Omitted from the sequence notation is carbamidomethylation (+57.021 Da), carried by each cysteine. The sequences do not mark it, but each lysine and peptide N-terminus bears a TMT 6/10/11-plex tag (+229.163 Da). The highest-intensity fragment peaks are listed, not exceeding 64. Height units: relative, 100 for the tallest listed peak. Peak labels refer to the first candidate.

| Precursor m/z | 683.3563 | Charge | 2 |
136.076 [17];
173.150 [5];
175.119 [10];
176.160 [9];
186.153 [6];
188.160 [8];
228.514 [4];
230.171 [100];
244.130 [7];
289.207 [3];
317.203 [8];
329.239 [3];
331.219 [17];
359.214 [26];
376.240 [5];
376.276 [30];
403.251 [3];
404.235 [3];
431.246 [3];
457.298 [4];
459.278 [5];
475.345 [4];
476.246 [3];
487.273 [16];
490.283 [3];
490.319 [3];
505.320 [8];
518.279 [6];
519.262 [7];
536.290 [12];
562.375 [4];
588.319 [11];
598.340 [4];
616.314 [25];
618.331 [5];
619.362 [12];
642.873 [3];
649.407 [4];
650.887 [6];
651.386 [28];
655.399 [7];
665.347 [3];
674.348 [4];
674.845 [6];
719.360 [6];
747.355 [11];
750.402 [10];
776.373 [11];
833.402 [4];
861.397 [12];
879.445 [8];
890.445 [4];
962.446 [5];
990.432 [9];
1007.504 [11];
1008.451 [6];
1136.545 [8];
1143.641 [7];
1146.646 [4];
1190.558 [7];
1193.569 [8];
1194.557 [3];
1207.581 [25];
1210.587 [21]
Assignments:
y1 +K	376.276
y2 +E	505.320
y3 +N	619.362
y4 +M	750.402
y5 +E	879.445
y6 +Q	1007.504
b1 +E	359.214
b2 +Q	487.273
b3 +E	616.314
b4 +M	747.355
b5 +N	861.397
b6 +E	990.432
a1	331.219
a2	459.278
a3	588.319
a4	719.360
a5	833.402
a6	962.446
prec-18^2	674.348
prec-17^2	674.845
tag ion	230.171
Candidate: EQEMNEK
Estimated probability: 99%
Chemical formula: C51[13C]8H98N12[15N]2O20S | Error: -2.3 ppm | Matched intensity: 52% | Backbone bonds with an ion: 6 of 6 | Protein: Threonine--tRNA ligase, cytoplasmic (THS1, P04801) | Residues: 686-692 | Species: Saccharomyces cerevisiae | Neutral mass: 1364.698 Da

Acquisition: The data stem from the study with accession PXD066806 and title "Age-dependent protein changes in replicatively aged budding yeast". The origin of the sample is Saccharomyces cerevisiae. Proteins were subjected to digestion with trypsin. Instrument | Q Exactive.